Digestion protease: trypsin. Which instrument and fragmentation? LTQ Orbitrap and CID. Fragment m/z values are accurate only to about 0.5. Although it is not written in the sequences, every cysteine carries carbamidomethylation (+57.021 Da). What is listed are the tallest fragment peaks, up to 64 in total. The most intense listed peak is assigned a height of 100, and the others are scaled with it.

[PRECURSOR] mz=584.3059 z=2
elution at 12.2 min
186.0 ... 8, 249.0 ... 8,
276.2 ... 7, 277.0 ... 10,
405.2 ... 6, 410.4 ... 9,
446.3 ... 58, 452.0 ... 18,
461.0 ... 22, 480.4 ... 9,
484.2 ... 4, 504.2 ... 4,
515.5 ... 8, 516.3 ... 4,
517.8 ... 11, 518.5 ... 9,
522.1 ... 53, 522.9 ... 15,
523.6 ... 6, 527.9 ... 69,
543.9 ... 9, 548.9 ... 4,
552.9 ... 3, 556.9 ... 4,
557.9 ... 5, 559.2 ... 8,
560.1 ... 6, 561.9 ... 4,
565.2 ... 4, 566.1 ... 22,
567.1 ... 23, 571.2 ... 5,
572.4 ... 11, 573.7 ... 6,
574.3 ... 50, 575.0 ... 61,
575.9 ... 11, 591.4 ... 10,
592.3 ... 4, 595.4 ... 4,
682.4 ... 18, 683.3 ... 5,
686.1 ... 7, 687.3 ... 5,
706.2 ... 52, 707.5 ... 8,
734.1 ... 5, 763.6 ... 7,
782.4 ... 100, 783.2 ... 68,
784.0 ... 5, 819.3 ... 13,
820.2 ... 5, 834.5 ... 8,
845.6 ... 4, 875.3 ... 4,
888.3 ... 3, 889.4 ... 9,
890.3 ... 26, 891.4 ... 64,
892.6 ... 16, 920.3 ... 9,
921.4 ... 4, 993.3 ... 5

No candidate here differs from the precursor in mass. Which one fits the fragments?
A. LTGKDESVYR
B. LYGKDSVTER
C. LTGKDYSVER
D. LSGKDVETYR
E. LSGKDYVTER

The answer is LYGKDSVTER, option B. Matched b and y ions: 3 for A, 11 for B, 3 for C, 4 for D and 7 for E.

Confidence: 0.95
Fragment assignments: 249.0 (a2) | 277.0 (b2) | 405.2 (y3) | 446.3 (y8(2+)) | 504.2 (y4) | 527.9 (y9(2+)) | 559.2 (b5-18) | 575.0 (prec-18(2+)) | 591.4 (y5) | 592.3 (y5 13C) | 706.2 (y6) | 834.5 (y7) | 891.4 (y8) | 892.6 (y8 13C) | 993.3 (b9)